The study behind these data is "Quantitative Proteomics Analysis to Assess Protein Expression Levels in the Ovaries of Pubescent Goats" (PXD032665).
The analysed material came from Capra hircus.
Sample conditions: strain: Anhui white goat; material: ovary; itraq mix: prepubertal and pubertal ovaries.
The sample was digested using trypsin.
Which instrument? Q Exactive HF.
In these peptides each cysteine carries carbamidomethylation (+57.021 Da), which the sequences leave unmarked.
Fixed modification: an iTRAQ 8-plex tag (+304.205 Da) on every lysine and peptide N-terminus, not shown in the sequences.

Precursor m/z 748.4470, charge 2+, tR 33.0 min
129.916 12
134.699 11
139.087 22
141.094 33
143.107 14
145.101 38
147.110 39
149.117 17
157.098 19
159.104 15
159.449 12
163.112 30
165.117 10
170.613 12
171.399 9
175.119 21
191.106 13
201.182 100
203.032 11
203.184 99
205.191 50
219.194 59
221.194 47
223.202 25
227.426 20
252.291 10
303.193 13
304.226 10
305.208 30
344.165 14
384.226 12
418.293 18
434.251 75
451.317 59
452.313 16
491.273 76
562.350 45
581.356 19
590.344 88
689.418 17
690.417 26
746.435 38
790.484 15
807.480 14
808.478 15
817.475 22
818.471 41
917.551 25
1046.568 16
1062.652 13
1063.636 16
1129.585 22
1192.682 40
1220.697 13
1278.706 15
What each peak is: 451.32 -> y1 +K, 807.48 -> y5, 1062.65 -> y8 +GVV, 434.25 -> b1 +E, 491.27 -> b2 +G, 590.34 -> b3 +V, 689.42 -> b4 +V, 746.44 -> b5 +G, 817.48 -> b6 +A, 562.35 -> a3
Putative IDs: {"EGVVGAVEK": 0.99}
Modifications: only the fixed ones; Molecular formula: C52[13C]14H114N16[15N]2O20; Error: -4.9 ppm; Explained intensity: 28%; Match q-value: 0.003; Precursor neutral mass: 1494.879 Da; Stretches of unproven order: V7-E8